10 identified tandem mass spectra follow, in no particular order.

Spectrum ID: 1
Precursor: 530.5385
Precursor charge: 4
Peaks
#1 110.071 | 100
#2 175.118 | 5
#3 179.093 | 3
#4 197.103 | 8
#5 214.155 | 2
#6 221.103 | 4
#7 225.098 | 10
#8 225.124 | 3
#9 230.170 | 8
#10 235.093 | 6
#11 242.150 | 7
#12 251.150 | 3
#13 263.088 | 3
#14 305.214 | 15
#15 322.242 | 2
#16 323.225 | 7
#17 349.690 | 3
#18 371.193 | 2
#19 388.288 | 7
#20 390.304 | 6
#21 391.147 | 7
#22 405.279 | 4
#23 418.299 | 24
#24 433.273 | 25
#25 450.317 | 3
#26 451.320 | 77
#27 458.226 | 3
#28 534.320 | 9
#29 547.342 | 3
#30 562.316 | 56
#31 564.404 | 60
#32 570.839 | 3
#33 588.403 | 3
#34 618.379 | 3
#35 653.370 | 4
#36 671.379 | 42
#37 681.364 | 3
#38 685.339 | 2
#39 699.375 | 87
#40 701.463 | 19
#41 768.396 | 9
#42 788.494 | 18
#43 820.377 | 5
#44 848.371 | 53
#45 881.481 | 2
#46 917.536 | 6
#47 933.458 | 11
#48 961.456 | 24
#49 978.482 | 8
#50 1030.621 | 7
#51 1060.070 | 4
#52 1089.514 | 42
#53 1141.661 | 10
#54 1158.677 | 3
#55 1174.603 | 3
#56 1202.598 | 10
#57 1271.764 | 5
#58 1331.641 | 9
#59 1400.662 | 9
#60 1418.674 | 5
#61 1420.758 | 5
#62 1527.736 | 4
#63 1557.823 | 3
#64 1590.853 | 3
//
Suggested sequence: [+304.2071]-QEHC[+45.9877]IQLESHLK[+304.2071]
Confidence: 90%
Competing matches: nothing close
Identified fragments: 451.320 is y1, 564.404 is y2, 701.463 is y3, 788.494 is y4, 917.536 is y5, 1030.621 is y6, 1158.677 is y7, 1271.764 is y8, 1420.758 is y9, 1557.823 is y10, 433.273 is b1, 562.316 is b2, 699.375 is b3, 848.371 is b4, 961.456 is b5, 1089.514 is b6, 1202.598 is b7, 1331.641 is b8, 1418.674 is b9, 1141.661 is y7-NH3, 570.839 is y7-H2O(2+), 681.364 is b3-H2O, 1400.662 is b9-H2O, 405.279 is a1, 534.320 is a2, 671.379 is a3, 820.377 is a4, 933.458 is a5, 1174.603 is a7, 1060.070 is p(2+), 197.103 is internal-SH-CO, 214.155 is internal-IQ-CO, 225.098 is internal-SH, 235.093 is internal-C[+45.9877]I-CO, 242.150 is internal-IQ, 251.150 is internal-HL, 263.088 is internal-C[+45.9877]I, 371.193 is internal-QLE, 391.147 is internal-C[+45.9877]IQ, 458.226 is internal-QLES, 110.071 is imm(H), 305.214 is intact tag

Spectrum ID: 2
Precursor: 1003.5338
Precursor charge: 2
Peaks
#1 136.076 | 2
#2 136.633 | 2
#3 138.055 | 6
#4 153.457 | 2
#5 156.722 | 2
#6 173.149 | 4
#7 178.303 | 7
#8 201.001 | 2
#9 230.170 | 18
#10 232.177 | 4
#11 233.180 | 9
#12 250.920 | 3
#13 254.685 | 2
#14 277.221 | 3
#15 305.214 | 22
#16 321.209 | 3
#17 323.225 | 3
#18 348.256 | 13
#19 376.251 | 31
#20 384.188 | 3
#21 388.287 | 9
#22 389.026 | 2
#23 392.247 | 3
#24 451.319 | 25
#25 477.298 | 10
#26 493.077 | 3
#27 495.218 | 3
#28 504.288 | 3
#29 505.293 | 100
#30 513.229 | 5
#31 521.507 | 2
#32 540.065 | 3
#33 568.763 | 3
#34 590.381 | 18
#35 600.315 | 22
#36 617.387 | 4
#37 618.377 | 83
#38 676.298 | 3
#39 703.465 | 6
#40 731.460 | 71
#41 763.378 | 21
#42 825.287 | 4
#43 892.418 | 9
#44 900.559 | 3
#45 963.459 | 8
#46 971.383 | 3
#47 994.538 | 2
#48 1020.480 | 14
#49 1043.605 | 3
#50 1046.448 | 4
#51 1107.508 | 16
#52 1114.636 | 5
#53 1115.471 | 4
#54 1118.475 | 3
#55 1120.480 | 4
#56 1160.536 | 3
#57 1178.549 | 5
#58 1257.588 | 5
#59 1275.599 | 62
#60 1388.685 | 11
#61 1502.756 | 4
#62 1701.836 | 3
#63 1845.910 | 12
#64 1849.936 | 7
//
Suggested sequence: [+304.2071]-AEILPASGAEYC[+45.9877]K[+304.2071]
Confidence: 90%
Competing matches: nothing close
Identified fragments: 451.319 is y1, 600.315 is y2, 763.378 is y3, 892.418 is y4, 963.459 is y5, 1020.480 is y6, 1107.508 is y7, 1178.549 is y8, 1275.599 is y9, 1388.685 is y10, 376.251 is b1, 505.293 is b2, 618.377 is b3, 731.460 is b4, 1043.605 is b8, 1114.636 is b9, 1160.536 is y8-H2O, 1257.588 is y9-H2O, 348.256 is a1, 477.298 is a2, 590.381 is a3, 703.465 is a4, 384.188 is internal-PASGA, 513.229 is internal-PASGAE, 136.076 is imm(Y), 305.214 is intact tag

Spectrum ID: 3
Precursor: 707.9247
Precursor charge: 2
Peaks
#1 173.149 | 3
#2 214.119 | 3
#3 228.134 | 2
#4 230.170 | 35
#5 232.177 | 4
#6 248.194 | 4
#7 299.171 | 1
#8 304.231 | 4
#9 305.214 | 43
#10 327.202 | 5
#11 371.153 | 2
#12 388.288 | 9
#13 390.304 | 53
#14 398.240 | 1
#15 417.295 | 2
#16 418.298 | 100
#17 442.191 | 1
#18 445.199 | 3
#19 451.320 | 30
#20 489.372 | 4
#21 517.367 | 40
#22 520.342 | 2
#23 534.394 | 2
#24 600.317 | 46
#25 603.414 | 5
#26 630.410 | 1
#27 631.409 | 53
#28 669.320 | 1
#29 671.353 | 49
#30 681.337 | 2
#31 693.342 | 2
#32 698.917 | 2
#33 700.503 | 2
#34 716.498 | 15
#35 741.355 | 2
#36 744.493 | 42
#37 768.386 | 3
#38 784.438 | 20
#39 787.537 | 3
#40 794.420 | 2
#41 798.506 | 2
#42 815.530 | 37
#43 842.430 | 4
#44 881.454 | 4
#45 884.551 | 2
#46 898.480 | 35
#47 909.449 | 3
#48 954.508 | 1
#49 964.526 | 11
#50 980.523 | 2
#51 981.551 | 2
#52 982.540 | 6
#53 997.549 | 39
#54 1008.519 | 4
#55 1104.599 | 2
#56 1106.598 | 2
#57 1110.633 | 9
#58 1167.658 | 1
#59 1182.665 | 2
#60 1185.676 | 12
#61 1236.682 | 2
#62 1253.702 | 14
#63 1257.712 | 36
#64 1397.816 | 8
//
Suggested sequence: [+304.2071]-IVNLAC[+45.9877]K[+304.2071]
Confidence: 90%
Competing matches: nothing close
Identified fragments: 451.320 is y1, 600.317 is y2, 671.353 is y3, 784.438 is y4, 898.480 is y5, 997.549 is y6, 418.298 is b1, 517.367 is b2, 631.409 is b3, 744.493 is b4, 815.530 is b5, 964.526 is b6, 881.454 is y5-NH3, 980.523 is y6-NH3, 798.506 is b5-NH3, 390.304 is a1, 489.372 is a2, 603.414 is a3, 716.498 is a4, 787.537 is a5, 698.917 is p-H2O(2+), 214.119 is internal-VN, 228.134 is internal-NL, 299.171 is internal-NLA, 327.202 is internal-VNL, 398.240 is internal-VNLA, 305.214 is intact tag

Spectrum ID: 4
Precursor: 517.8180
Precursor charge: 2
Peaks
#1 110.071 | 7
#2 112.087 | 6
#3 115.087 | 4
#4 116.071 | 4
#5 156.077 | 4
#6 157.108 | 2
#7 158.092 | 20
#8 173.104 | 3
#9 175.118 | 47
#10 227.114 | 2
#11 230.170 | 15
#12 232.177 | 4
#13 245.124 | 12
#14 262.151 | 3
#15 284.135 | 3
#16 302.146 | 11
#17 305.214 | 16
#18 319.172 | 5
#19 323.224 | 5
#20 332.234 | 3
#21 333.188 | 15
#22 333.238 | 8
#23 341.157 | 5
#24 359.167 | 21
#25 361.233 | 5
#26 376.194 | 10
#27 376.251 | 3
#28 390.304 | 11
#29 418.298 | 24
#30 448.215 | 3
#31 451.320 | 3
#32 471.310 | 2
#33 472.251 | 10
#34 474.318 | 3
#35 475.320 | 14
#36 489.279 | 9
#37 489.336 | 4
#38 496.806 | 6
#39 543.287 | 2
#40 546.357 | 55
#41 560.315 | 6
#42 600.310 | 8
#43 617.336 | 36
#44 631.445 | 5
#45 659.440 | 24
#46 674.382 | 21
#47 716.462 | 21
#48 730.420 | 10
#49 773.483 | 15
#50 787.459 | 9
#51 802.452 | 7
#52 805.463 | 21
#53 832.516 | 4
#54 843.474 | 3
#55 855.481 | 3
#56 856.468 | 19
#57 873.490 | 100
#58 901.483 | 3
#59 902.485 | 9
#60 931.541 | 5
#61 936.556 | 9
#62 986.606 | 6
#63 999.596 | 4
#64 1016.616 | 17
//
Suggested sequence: [TMTpro]-LGALGGSR
Confidence: 99%
Competing matches: nothing close
Mods: a TMTpro tag on the N-terminus
Monoisotopic mass: 1033.6205 Da
Order not shown by the fragments: none
Identified fragments: 175.118 is y1, 262.151 is y2, 319.172 is y3, 376.194 is y4, 489.279 is y5, 560.315 is y6, 617.336 is y7, 418.298 is b1, 475.320 is b2, 546.357 is b3, 659.440 is b4, 716.462 is b5, 773.483 is b6, 157.108 is y1-H2O, 158.092 is y1-NH3, 245.124 is y2-NH3, 302.146 is y3-NH3, 359.167 is y4-NH3, 472.251 is y5-NH3, 543.287 is y6-NH3, 600.310 is y7-NH3, 390.304 is a1, 631.445 is a4, 112.087 is imm(R-NH3), 305.214 is intact tag

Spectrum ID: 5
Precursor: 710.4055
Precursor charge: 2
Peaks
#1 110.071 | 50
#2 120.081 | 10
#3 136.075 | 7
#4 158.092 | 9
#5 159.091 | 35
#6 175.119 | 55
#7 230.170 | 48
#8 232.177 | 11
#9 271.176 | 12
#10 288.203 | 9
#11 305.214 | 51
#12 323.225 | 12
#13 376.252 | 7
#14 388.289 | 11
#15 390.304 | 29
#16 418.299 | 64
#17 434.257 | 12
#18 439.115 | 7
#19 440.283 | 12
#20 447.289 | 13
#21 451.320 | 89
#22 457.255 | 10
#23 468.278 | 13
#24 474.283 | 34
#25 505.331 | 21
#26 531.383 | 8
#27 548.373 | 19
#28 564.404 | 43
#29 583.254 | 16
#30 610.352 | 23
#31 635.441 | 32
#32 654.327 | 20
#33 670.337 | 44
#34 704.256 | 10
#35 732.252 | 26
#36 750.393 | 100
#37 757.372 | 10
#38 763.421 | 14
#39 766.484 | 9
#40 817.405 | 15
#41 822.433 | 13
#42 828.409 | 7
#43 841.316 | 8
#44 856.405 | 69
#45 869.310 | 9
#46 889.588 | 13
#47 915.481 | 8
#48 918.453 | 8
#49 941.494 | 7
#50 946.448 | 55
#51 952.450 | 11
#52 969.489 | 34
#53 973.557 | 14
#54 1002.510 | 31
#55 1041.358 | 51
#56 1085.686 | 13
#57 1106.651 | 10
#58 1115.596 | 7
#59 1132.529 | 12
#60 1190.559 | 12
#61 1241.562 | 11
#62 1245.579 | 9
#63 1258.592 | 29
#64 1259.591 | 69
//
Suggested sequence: [+304.2071]-LSC[+45.9877]MAIK[+304.2071]
Confidence: 90%
Competing matches: nothing close
Identified fragments: 451.320 is y1, 564.404 is y2, 635.441 is y3, 766.484 is y4, 915.481 is y5, 1002.510 is y6, 418.299 is b1, 505.331 is b2, 654.327 is b3, 856.405 is b5, 969.489 is b6, 390.304 is a1, 828.409 is a5, 941.494 is a6, 439.115 is internal-SC[+45.9877]MA, 305.214 is intact tag

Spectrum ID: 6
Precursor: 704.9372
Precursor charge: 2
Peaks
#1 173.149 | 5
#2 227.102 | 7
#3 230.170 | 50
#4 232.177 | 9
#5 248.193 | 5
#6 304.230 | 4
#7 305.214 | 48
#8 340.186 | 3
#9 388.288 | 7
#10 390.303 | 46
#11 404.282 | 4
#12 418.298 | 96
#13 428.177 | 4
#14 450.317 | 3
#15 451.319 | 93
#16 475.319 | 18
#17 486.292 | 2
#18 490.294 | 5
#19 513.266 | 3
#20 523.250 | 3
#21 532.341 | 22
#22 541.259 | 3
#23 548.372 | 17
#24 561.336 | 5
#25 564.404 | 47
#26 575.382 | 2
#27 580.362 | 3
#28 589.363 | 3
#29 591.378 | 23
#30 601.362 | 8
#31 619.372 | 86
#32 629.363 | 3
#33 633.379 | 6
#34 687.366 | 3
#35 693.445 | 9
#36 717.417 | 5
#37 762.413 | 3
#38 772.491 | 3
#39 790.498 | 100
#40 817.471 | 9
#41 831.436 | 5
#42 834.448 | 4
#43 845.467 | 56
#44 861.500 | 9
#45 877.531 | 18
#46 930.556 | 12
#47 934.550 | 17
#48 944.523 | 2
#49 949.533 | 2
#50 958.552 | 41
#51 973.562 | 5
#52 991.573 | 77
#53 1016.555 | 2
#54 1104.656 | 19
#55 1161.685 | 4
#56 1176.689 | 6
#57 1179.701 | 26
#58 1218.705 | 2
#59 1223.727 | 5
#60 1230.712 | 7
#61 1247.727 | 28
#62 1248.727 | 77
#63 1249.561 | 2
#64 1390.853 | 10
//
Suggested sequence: [TMTpro]-IGGSPEIK[TMTpro]
Confidence: 99%
Competing matches: nothing close
Mods: a TMTpro tag on the N-terminus and a TMTpro tag on K8
Monoisotopic mass: 1407.8583 Da
Order not shown by the fragments: none
Identified fragments: 451.319 is y1, 564.404 is y2, 693.445 is y3, 790.498 is y4, 877.531 is y5, 934.550 is y6, 991.573 is y7, 418.298 is b1, 475.319 is b2, 532.341 is b3, 619.372 is b4, 845.467 is b6, 958.552 is b7, 772.491 is y4-H2O, 973.562 is y7-H2O, 601.362 is b4-H2O, 390.303 is a1, 591.378 is a4, 817.471 is a6, 930.556 is a7, 227.102 is internal-PE, 340.186 is internal-PEI, 305.214 is intact tag

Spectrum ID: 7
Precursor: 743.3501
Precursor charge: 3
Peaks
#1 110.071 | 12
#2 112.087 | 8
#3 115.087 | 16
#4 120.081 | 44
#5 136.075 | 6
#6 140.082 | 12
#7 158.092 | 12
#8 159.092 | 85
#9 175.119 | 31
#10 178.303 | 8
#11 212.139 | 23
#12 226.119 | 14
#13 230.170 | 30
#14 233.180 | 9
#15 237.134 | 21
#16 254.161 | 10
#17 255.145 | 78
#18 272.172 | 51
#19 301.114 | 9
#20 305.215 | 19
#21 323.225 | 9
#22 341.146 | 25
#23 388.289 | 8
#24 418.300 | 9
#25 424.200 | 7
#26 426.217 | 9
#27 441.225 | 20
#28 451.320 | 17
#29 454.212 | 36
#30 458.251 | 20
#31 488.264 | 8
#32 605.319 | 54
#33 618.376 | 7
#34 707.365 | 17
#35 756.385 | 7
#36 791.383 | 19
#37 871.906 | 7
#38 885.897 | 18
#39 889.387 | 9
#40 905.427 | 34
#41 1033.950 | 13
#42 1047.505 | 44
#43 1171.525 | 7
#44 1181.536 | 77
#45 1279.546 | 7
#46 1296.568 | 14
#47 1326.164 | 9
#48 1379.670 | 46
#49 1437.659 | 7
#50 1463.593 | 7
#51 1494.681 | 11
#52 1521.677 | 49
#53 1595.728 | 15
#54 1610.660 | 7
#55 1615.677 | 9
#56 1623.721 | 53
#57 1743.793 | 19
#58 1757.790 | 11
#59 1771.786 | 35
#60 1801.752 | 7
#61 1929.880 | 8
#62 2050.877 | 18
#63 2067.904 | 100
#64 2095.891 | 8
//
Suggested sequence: [+304.2071]-C[+45.9877]PRPQDFENGEFWPR
Confidence: 90%
Competing matches: nothing close
Identified fragments: 175.119 is y1, 272.172 is y2, 458.251 is y3, 605.319 is y4, 791.383 is y6, 905.427 is y7, 1181.536 is y9, 1296.568 is y10, 1521.677 is y12, 454.212 is b1, 707.365 is b3, 1047.505 is b6, 1437.659 is b9, 1494.681 is b10, 1623.721 is b11, 885.897 is b12(2+), 158.092 is y1-NH3, 254.161 is y2-H2O, 255.145 is y2-NH3, 441.225 is y3-NH3, 1279.546 is y10-NH3, 1757.790 is y14-NH3, 426.217 is a1, 1595.728 is a11, 226.119 is internal-PQ, 301.114 is internal-ENG, 341.146 is internal-PQD, 112.087 is imm(R-NH3), 120.081 is imm(F), 159.092 is imm(W), 305.215 is intact tag

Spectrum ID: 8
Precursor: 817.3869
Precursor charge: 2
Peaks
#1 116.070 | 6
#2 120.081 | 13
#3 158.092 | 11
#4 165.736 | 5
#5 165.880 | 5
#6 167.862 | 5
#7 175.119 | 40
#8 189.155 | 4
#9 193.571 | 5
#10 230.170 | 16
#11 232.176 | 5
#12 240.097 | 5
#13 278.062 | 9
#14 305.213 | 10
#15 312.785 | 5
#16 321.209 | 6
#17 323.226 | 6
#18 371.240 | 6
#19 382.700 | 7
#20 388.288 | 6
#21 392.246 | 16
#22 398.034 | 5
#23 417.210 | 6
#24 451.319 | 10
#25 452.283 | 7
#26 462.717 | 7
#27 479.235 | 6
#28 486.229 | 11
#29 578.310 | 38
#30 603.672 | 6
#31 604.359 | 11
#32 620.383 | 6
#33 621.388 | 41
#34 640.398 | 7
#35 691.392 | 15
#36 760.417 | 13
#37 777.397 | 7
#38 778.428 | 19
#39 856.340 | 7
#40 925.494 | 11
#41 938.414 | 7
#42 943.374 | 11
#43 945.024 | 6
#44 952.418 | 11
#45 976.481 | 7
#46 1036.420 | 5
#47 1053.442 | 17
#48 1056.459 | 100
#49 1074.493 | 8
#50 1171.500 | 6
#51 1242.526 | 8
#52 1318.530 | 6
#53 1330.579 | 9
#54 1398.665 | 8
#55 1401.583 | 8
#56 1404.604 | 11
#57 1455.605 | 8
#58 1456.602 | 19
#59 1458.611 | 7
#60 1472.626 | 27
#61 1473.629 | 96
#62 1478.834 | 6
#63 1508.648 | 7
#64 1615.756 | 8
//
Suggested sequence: [+304.2071]-SADLSFC[+45.9877]QQER
Confidence: 90%
Competing matches: nothing close
Identified fragments: 175.119 is y1, 856.340 is y6, 943.374 is y7, 1056.459 is y8, 1242.526 is y10, 392.246 is b1, 578.310 is b3, 691.392 is b4, 778.428 is b5, 925.494 is b6, 1074.493 is b7, 158.092 is y1-NH3, 760.417 is b5-H2O, 120.081 is imm(F), 305.213 is intact tag

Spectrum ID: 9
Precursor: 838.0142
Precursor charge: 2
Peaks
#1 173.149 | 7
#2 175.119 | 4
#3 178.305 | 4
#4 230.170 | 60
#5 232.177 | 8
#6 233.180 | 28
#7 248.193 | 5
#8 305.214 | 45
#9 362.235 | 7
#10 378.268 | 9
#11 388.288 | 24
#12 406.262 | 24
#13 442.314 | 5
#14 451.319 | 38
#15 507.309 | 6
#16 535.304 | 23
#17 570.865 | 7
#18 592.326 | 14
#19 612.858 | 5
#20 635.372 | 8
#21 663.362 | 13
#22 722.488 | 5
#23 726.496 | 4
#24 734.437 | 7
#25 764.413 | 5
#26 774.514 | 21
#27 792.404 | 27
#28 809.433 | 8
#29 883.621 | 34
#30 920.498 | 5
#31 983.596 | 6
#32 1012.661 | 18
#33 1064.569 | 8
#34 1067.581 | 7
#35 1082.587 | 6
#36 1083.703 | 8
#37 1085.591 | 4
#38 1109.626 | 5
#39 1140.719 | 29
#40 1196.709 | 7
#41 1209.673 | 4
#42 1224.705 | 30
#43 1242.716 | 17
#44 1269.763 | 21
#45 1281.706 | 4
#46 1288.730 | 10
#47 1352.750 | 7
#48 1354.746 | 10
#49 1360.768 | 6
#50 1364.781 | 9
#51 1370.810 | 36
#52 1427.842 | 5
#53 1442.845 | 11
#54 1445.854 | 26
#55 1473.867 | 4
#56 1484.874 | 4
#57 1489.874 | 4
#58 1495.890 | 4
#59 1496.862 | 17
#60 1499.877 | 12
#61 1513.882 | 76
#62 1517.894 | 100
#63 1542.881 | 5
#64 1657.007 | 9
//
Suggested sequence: [TMTpro]-TEGAEK[TMTpro]K[TMTpro]
Confidence: 99%
Competing matches: nothing close
Mods: a TMTpro tag on the N-terminus, a TMTpro tag on K6 and a TMTpro tag on K7
Monoisotopic mass: 1674.0134 Da
Order not shown by the fragments: none
Identified fragments: 451.319 is y1, 883.621 is y2, 1012.661 is y3, 1083.703 is y4, 1140.719 is y5, 570.865 is y5(2+), 1269.763 is y6, 406.262 is b1, 535.304 is b2, 592.326 is b3, 663.362 is b4, 792.404 is b5, 1224.705 is b6, 612.858 is b6(2+), 378.268 is a1, 507.309 is a2, 764.413 is a5, 1196.709 is a6, 305.214 is intact tag

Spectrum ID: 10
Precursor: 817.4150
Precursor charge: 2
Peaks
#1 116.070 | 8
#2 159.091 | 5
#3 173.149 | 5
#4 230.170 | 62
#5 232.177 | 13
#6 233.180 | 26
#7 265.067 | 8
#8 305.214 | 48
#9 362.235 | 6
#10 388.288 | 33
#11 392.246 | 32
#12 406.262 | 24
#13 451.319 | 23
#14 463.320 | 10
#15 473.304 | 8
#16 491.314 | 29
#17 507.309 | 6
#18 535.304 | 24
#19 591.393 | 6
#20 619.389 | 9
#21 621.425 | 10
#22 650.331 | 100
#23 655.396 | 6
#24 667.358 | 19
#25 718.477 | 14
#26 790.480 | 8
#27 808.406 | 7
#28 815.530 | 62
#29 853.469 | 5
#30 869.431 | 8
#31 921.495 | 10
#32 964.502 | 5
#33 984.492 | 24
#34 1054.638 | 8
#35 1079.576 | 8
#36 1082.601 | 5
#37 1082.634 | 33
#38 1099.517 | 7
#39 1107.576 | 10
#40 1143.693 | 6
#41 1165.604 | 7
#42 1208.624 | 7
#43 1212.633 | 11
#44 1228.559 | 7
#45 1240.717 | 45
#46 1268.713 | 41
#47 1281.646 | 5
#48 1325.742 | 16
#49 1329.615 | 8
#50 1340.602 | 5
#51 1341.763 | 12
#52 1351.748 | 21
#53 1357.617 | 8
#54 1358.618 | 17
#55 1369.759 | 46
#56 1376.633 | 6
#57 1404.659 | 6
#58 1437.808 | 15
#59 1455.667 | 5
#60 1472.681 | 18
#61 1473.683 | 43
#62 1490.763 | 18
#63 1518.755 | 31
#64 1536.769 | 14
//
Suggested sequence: [+304.2071]-TEDK[+304.2071]WTC[+45.9877]P
Confidence: 90%
Competing matches: nothing close
Identified fragments: 116.070 is y1, 265.067 is y2, 984.492 is y5, 1099.517 is y6, 1228.559 is y7, 406.262 is b1, 535.304 is b2, 650.331 is b3, 1082.634 is b4, 1268.713 is b5, 1369.759 is b6, 1518.755 is b7, 1351.748 is b6-H2O, 507.309 is a2, 1054.638 is a4, 1240.717 is a5, 1341.763 is a6, 1490.763 is a7, 808.406 is p-H2O(2+), 869.431 is internal-K[+304.2071]WTC[+45.9877], 159.091 is imm(W), 305.214 is intact tag

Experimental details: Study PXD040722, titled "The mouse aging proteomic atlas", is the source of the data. Sample species: Mus musculus. Peptides were produced with trypsin as the protease. The experiment used Orbitrap Fusion Lumos as its mass spectrometer.